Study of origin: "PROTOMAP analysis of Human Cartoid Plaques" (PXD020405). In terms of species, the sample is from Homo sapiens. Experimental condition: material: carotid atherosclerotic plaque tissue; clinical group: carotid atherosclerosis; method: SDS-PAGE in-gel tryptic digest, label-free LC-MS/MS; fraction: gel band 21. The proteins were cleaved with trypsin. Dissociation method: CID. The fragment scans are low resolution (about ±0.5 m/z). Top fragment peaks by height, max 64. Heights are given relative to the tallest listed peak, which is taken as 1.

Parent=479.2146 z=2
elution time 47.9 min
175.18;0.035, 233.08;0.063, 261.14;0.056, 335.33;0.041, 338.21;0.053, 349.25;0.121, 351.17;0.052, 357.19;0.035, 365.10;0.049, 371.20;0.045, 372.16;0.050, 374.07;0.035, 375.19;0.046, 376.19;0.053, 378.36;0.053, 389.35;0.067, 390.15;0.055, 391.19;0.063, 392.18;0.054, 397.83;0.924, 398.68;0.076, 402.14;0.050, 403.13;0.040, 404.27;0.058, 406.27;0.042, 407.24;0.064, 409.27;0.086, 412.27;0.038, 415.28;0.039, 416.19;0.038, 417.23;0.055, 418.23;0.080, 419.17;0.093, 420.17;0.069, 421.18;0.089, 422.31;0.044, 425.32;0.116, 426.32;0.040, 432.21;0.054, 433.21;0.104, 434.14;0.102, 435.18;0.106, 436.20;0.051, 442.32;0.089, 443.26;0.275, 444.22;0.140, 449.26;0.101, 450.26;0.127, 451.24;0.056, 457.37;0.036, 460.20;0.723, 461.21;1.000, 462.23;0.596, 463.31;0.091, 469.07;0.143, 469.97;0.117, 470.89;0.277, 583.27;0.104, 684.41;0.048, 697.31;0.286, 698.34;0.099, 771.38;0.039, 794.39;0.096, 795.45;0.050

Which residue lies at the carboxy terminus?
Arginine (R)

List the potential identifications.
YPNC[Propionamide]AYR [0.90]

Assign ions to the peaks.
- 397.83: y(6)²⁺
- 697.31: y(5)
- 349.25: y(5)²⁺
- 583.27: y(4)
- 698.34: y(5) iso1
- 794.39: y(6)
- 409.27: y(3)
- 233.08: a(2)
- 391.19: y(3)-H2O
- 261.14: b(2)
- 338.21: y(2)
- 795.45: y(6) iso1
- 375.19: b(3)
- 357.19: b(3)-H2O
- 175.18: y(1)

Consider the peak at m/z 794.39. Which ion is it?
That's y(6) at m/z 794.39, in other words the last 6 residues (PNCAYR), charge 1+.